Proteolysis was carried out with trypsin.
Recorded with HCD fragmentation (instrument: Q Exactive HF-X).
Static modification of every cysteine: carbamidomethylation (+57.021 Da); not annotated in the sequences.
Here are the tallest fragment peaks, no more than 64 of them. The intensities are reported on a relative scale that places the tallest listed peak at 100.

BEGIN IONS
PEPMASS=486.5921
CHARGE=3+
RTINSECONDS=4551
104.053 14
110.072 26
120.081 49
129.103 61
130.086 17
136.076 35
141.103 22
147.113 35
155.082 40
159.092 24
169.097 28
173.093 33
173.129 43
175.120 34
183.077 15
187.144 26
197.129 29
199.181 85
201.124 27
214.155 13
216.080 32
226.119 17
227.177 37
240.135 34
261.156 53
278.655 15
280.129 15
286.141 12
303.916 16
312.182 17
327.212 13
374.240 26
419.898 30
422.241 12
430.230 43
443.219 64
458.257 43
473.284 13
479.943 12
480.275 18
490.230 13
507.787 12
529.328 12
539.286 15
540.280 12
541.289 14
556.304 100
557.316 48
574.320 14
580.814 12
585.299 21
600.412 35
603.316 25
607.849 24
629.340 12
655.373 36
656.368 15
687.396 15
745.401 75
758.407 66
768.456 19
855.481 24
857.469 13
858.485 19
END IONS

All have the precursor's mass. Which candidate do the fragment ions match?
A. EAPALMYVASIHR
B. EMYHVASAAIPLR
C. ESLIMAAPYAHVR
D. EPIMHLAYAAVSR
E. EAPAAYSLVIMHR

E, sequence EAPAAYSLVIMHR.

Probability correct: 0.99
Fragment annotation: imm. M 104.053, imm. H 110.072, imm. Y 136.076, a2 173.093, y1 175.120, b2-H2O 183.077, APA internal 240.135, y4++ 278.655, b3-H2O 280.129, y2 312.182, y11+++ 419.898, y3 443.219, PAAYS internal 490.230, y4-NH3 539.286, y4 556.304, y10++ 580.814, PAAYSL internal 603.316, y11++ 629.340, y5 655.373, y6 768.456, y7 855.481